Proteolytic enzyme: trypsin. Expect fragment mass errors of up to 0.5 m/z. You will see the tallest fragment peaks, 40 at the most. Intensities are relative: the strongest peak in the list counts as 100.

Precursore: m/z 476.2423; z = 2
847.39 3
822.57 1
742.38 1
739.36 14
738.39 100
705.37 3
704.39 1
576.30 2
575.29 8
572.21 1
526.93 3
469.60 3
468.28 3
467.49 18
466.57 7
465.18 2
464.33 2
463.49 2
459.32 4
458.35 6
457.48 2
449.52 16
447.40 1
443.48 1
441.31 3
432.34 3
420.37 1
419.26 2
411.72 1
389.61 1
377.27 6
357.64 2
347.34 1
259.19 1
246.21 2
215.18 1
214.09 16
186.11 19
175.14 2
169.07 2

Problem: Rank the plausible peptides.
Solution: NVYVEAEK (prob. 95%)

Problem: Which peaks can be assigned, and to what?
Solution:
575.29,y5
738.39,y6
419.26,y7++
214.09,b2
377.27,b3
186.11,a2
467.49,precursor-H2O++
576.30,y5 isotope
739.36,y6 isotope